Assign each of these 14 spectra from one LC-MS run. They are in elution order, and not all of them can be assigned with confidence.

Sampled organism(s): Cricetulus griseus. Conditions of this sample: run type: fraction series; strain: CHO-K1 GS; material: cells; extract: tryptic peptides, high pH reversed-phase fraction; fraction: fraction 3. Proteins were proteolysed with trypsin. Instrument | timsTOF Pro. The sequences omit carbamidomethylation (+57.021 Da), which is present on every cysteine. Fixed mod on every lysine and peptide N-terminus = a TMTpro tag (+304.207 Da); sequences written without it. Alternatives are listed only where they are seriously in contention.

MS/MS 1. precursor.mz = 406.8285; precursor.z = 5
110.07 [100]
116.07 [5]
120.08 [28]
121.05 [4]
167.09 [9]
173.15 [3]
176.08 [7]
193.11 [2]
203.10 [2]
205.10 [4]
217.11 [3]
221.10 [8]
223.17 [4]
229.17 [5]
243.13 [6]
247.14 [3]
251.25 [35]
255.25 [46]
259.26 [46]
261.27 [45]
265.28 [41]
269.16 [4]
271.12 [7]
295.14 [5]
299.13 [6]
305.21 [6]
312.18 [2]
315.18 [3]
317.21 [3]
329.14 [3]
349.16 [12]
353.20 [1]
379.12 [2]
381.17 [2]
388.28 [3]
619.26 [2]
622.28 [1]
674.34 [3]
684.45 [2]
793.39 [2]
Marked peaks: imm(H) 110.07, imm(F) 120.08, cleaved tag 305.21, y2 312.18, y5 674.34, y6-H2O 793.39
Matches:
* EKPQQHNFTHR (possible, 60%)
* something else (possible, 40%)

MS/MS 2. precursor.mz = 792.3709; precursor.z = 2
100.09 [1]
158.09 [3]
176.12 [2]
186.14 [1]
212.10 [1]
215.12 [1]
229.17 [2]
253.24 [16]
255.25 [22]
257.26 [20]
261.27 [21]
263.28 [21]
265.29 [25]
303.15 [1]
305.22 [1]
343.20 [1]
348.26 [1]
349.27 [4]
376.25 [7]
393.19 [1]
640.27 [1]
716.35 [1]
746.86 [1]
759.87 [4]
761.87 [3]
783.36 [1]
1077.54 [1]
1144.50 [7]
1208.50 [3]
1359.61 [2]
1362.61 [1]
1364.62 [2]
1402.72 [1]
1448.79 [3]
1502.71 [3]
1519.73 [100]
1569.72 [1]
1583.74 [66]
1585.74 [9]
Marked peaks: y1-NH3 158.09, cleaved tag 305.22, a1 348.26, b1 376.25, y3 393.19, parent-H2O(2+) 783.36, y11-CH4SO 1144.50, y11 1208.50, parent 1583.74
Matches:
* APGGACMQNAM(ox)R (possible, 50%)
* APGGACM(ox)QNAMR (unlikely, 10%)
* something else (possible, 40%)

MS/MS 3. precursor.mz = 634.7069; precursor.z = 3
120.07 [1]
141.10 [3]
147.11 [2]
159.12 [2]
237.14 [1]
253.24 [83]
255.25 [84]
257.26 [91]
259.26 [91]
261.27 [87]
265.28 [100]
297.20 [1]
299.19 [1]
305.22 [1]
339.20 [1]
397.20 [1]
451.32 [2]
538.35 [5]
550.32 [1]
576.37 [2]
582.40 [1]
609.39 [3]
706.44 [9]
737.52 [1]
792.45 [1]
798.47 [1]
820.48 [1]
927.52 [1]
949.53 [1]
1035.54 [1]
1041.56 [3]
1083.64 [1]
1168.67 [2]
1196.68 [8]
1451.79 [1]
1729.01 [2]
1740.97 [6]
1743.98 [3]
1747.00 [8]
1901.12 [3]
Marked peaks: y1 451.32, y2 538.35, y3 609.39, y4 706.44, b1 737.52, y5 820.48, y6 949.53, b5 1196.68, b8 1451.79
Matches:
* KSEENPASK (probable, 90%)
Modified residues: only the fixed ones; Chemical formula: C64[13C]21H143N15[15N]6O26; Monoisotopic mass: 1901.1040 Da; Share of listed intensity explained: 5%; Protein match: Eukaryotic translation initiation factor 4B (Eif4b, G3IH96)

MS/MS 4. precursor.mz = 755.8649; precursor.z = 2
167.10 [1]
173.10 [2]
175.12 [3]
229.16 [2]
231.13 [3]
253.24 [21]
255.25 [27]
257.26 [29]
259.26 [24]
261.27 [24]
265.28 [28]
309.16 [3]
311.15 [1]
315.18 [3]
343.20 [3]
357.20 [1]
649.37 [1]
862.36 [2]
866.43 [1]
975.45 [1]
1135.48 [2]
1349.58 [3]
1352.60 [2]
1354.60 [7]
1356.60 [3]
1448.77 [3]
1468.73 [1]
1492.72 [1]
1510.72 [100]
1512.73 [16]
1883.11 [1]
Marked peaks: y1 175.12, b3 649.37, y9 862.36, b5 866.43, y10 975.45, y11 1135.48, parent 1510.72
Matches:
* ACLGCMGAGPGR (probable, 90%)
Modified residues: only the fixed ones; Chemical formula: C54[13C]7H104N18[15N]2O18S3; Monoisotopic mass: 1509.7175 Da; Share of listed intensity explained: 35%; Protein match: protein disulfide-isomerase (Creld1, G3GX32)

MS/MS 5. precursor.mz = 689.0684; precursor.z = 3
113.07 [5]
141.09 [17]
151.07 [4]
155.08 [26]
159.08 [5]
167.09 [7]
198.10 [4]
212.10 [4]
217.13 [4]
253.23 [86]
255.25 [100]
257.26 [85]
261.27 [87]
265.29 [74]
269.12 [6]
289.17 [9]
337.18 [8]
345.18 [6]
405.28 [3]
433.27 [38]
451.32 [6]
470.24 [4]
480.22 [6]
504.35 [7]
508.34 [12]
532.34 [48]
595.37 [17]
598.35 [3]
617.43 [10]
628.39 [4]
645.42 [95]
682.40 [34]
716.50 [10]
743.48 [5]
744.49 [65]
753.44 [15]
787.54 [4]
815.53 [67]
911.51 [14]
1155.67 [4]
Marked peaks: PG internal 155.08, PGN internal 269.12, b1 433.27, y1 451.32, a2 504.35, y2 508.34, b2 532.34, y3 595.37, a3 617.43, b3 645.42, y4 682.40, a4 716.50, b4 744.49, y5 753.44, b5 815.53, y7 911.51
Matches:
* QVLVAPGNAGTASSGK (confident, 99%)
Modified residues: only the fixed ones; Chemical formula: C77[13C]14H155N21[15N]4O28; Monoisotopic mass: 2064.1824 Da; Share of listed intensity explained: 47%

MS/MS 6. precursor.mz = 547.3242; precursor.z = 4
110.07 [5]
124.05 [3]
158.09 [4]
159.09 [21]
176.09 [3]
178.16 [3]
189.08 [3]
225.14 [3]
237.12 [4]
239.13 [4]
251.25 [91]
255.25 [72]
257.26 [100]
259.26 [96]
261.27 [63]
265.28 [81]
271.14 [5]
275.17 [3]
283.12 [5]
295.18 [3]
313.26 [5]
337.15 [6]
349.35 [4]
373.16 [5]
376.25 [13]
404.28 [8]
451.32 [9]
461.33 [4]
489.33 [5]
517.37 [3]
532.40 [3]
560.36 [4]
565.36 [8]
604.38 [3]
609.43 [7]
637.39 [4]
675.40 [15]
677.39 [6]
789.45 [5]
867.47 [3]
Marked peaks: imm(W) 159.09, b1 376.25, y1 451.32, b2 489.33, b3 560.36, y2 565.36, b4 675.40, b5 789.45
Matches:
* AIADNVKDWNK (probable, 90%)
Modified residues: only the fixed ones; Chemical formula: C80[13C]21H163N19[15N]6O27; Monoisotopic mass: 2185.2677 Da; Share of listed intensity explained: 12%

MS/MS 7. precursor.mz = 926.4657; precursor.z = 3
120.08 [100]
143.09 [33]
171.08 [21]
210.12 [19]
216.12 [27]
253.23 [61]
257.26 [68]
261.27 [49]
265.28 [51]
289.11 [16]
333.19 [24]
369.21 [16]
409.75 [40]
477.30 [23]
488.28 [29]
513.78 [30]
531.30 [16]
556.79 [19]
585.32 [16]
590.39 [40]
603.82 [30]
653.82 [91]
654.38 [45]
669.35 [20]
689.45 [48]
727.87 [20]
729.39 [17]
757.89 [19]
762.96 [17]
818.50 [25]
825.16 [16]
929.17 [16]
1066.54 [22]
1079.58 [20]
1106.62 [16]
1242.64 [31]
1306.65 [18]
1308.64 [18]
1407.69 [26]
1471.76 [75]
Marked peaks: imm(F) 120.08, y3 333.19, b2 477.30, b3 590.39, y14(2+) 653.82, b4 689.45, b5 818.50, b8 1079.58, y14 1306.65, y15 1407.69, b12 1471.76
Matches:
* ATLVESSSSGFTPSGAGASVSM(ox)IASR (probable, 90%)
Modified residues: oxidation on M22; Chemical formula: C110[13C]7H194N30[15N]2O43S; Monoisotopic mass: 2776.3874 Da; Share of listed intensity explained: 38%; Protein match: Nuclear autoantigenic sperm protein (Nasp, A0A8C2QDE0)

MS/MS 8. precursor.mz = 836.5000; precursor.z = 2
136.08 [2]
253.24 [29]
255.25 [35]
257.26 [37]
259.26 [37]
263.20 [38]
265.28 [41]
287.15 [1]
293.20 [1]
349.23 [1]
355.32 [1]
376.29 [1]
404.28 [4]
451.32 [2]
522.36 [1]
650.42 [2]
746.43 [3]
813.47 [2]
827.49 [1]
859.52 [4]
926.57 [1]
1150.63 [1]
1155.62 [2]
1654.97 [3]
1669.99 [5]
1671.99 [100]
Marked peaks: imm(Y) 136.08, a1 376.29, b1 404.28, y1 451.32, y2 522.36, y3 650.42, b4 746.43, y4 813.47, parent-H2O(2+) 827.49, b5 859.52, y5 926.57, b7 1150.63, y7 1155.62, parent 1671.99
Matches:
* VLNDIYQAK (probable, 90%)
Modified residues: only the fixed ones; Chemical formula: C64[13C]14H128N14[15N]4O21; Monoisotopic mass: 1670.9853 Da; Share of listed intensity explained: 35%

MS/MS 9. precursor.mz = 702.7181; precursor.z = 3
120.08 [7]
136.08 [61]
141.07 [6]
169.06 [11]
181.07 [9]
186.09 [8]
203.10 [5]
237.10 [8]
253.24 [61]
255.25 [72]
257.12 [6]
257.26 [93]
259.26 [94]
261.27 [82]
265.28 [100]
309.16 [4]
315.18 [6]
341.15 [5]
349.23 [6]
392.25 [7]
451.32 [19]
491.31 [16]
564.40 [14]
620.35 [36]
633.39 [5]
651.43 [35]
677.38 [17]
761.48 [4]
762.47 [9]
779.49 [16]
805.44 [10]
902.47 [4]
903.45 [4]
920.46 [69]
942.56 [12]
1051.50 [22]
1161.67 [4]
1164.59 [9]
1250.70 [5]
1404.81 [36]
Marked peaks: imm(Y) 136.08, b1 392.25, y1 451.32, b2 491.31, y2 564.40, b3 620.35, y3 651.43, b4 677.38, y4-H2O 761.48, y4-NH3 762.47, y4 779.49, b5 805.44, b6-NH3 903.45, b6 920.46, y5 942.56, b7 1051.50, b8 1164.59
Matches:
* SVEGQDMLYQSLK (confident, 99%)
Modified residues: only the fixed ones; Chemical formula: C80[13C]14H154N18[15N]4O29S; Monoisotopic mass: 2105.1324 Da; Share of listed intensity explained: 36%

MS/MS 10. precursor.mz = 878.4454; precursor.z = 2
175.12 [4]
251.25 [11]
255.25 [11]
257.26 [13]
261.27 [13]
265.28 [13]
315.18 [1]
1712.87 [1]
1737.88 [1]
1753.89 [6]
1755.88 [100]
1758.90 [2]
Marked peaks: y1 175.12, parent 1755.88
Matches:
* AGGGCVMTIGEMLR (possible, 60%)
* something else (possible, 40%)

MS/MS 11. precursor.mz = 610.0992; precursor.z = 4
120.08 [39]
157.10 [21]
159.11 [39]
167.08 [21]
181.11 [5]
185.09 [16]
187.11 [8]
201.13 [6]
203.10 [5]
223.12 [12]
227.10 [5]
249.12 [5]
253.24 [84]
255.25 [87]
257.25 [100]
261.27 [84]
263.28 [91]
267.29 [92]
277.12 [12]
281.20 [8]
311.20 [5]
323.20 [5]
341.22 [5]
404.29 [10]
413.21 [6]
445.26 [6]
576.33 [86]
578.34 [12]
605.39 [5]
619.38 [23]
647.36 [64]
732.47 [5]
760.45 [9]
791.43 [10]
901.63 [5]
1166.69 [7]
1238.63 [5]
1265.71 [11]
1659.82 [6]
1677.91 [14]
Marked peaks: imm(F) 120.08, b1 404.29, b3 576.33, y3 605.39, a4 619.38, b4 647.36, b5 760.45, y8 1265.71, y12 1677.91
Matches:
* VGDAIPSVEVFEREPGK (probable, 90%)
Modified residues: only the fixed ones; Chemical formula: C97[13C]14H179N23[15N]4O33; Monoisotopic mass: 2436.3510 Da; Share of listed intensity explained: 25%; Protein match: Peroxiredoxin-5 (Prdx5, G3I887)

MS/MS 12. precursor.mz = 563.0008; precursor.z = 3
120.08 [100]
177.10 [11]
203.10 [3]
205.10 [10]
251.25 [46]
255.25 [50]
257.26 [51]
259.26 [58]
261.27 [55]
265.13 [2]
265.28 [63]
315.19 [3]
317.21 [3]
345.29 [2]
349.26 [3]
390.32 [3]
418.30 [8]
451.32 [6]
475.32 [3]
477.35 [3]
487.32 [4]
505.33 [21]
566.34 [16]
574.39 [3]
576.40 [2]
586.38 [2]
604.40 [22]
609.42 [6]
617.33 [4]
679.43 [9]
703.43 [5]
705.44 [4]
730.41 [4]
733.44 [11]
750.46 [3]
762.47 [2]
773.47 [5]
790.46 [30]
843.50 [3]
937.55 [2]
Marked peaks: imm(F) 120.08, b1 418.30, y1 451.32, b2-H2O 487.32, b2 505.33, y2 566.34, a3 576.40, b3-H2O 586.38, b3 604.40, y3 679.43, a4 705.44, b4 733.44, y4 750.46, b5 790.46
Matches:
* LSVEGFALDK (confident, 99%)
Modified residues: only the fixed ones; Chemical formula: C65[13C]14H129N13[15N]4O22; Monoisotopic mass: 1685.9849 Da; Share of listed intensity explained: 37%

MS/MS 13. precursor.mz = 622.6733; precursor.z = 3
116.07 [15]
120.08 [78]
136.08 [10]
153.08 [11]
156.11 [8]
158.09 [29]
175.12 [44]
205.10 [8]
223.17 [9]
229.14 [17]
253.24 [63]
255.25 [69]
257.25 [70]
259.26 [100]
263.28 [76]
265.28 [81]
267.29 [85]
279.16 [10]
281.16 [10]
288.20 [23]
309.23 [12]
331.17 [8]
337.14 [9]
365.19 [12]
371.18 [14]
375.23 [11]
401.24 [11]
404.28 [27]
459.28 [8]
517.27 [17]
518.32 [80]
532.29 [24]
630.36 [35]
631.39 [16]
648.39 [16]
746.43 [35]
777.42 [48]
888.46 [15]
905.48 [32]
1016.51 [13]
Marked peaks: imm(F) 120.08, y1-NH3 158.09, y1 175.12, y2 288.20, b1 404.28, y4 517.27, b2 518.32, y5 630.36, b4 746.43, y6 777.42, y7-NH3 888.46, y7 905.48, y8-NH3 1016.51
Matches:
* VNLDSQQFLNDLR (confident, 99%)
Modified residues: only the fixed ones; Chemical formula: C75[13C]7H133N21[15N]2O26; Monoisotopic mass: 1864.9968 Da; Share of listed intensity explained: 38%

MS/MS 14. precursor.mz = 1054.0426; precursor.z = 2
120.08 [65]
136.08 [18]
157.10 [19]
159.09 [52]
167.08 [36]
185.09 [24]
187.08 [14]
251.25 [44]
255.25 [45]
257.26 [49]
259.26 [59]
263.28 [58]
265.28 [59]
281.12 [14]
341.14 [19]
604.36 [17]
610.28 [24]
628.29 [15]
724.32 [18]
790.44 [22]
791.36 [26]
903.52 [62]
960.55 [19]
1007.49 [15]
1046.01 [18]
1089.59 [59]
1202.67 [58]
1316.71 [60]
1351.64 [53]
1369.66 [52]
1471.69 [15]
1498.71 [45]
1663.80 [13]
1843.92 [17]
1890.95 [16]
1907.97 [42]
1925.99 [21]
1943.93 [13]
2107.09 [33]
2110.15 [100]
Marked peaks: none made
Matches: none found